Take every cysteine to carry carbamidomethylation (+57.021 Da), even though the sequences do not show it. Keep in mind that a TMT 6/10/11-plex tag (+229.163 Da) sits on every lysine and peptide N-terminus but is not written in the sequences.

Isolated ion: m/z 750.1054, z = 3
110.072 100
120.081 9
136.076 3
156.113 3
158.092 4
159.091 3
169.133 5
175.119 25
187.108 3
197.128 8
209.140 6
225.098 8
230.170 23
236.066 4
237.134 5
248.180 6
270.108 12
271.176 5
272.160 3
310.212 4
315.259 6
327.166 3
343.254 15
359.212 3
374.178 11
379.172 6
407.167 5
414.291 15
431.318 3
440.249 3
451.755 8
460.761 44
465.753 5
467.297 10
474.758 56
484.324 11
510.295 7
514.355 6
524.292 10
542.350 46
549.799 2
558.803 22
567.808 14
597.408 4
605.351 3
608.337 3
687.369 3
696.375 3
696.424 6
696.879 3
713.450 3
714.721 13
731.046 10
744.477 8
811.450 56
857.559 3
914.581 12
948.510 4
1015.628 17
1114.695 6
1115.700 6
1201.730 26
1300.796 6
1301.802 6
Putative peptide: IAQPGDHVSVTGIFLPVLR (confidence 0.99)
Formula: C101[13C]4H171N26[15N]O27; Calculated monoisotopic mass: 2247.2942 Da; Precursor error: +0.1 ppm; Matched intensity: 81%; Bonds covered: 15 of 18; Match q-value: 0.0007; Source protein: DNA replication licensing factor MCM7 (Mcm7, Q61881); Location: 264-282; Order not fixed by the main ion series: P4-G5, P16-L18
What each peak is:
110.072  H immonium
120.081  F immonium
158.092  y1-NH3
169.133  internal PV-CO
175.119  y1
187.108  internal VS
197.128  internal PV
209.140  internal HV-CO
230.170  cleaved tag
237.134  internal HV
270.108  internal PGD
271.176  y2-NH3
272.160  internal TGI
310.212  internal LPV
315.259  a1
343.254  b1
407.167  internal PGDH
414.291  b2
465.753  b7-H2O^2
467.297  y4-NH3
474.758  b7^2
484.324  y4
514.355  a3
524.292  b8^2
542.350  b3
558.803  b9-H2O^2
567.808  b9^2
597.408  y5
608.337  b10-H2O^2
687.369  b12-H2O^2
696.375  b12^2
696.424  b5
696.879  b12^2 isotope
744.477  y6
811.450  b6
857.559  y7
914.581  y8
948.510  b7
1015.628  y9
1114.695  y10
1115.700  y10 isotope
1201.730  y11
1300.796  y12
1301.802  y12 isotope

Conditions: Sample from Mus musculus. The sample: material: CD4+ T cell blasts; extract: streptavidin affinity purification; mixed: p110δ-AviTag vs control pull-down, unstimulated vs TCR-stimulated. Digestion enzyme: trypsin. MS instrument: Q Exactive Plus | fragmentation: HCD.